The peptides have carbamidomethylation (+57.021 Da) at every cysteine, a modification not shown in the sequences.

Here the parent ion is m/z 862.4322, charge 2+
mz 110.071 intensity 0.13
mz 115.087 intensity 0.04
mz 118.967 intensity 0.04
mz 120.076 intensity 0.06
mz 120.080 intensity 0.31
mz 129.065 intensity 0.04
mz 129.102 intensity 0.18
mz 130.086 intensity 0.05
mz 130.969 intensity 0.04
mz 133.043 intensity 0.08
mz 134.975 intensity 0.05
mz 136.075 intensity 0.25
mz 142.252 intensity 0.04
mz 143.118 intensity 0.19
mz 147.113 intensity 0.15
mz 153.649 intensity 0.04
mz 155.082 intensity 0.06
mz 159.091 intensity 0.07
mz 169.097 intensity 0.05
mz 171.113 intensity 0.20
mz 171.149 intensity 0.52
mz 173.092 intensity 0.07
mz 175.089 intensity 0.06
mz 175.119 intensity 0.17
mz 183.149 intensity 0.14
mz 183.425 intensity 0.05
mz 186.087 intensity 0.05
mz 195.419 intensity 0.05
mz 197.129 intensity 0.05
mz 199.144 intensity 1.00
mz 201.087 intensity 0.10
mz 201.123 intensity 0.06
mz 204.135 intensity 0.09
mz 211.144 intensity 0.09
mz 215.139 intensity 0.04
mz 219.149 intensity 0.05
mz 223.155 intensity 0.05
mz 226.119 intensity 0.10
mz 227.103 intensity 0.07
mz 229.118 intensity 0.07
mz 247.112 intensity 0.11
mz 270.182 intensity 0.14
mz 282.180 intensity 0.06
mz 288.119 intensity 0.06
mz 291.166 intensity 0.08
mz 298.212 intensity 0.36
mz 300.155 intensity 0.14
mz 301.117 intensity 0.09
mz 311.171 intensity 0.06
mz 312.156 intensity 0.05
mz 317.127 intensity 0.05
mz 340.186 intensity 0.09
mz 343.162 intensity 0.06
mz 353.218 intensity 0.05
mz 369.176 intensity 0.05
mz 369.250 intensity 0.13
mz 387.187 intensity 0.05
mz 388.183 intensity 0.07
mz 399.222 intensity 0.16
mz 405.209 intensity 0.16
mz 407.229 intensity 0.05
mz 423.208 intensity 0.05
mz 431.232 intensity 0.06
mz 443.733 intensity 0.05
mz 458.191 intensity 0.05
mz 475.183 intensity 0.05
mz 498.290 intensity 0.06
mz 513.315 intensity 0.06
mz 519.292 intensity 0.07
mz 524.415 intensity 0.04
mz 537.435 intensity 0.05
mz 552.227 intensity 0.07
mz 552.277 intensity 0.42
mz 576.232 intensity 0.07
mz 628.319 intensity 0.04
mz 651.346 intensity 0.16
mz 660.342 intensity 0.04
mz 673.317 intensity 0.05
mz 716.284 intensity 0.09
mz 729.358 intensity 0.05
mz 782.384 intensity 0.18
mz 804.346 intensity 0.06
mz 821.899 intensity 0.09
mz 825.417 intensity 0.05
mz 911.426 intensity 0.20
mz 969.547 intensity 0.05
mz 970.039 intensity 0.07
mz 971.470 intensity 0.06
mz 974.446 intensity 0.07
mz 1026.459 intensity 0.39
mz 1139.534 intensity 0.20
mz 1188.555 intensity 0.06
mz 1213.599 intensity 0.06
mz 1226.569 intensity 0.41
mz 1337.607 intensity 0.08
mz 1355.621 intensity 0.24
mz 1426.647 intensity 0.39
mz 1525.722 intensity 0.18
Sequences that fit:
* VVVAESLDEMVFNSGK (0.99)
Modified residues: none
Elemental formula: C75H122N18O26S
Backbone bonds with an ion: 14 of 15
Order not fixed by the main ion series: none
Annotated peaks:
mz,ion
120.080,immonium F
129.102,y1-H2O
130.086,y1-NH3
143.118,int(VA-CO)
147.113,y1
171.113,int(VA)
171.149,a2
173.092,int(AE-CO)
199.144,b2
201.087,int(AE)
201.123,int(SL)
204.135,y2
229.118,int(LD)
270.182,int(VVA)
288.119,int(AES)
291.166,y3
298.212,b3
300.155,int(VAE)
369.250,b4
387.187,int(VAES)
388.183,y4-NH3
399.222,int(VVAE)
405.209,y4
475.183,int(DEMV)
498.290,b5
552.277,y5
651.346,y6
782.384,y7
911.426,y8
1026.459,y9
1139.534,y10
1226.569,y11
1337.607,y12-H2O
1355.621,y12
1426.647,y13
1525.722,y14

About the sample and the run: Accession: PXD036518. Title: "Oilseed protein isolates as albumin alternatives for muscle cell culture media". The sample: organism: Brassica napus; material: rapeseed protein isolate; extract: alkaline extraction, acid precipitation, soluble at pH 7.2, ultrafiltration 3 kDa. Proteins were proteolysed with trypsin. MS/MS on Orbitrap Exploris 480, fragmentation by HCD.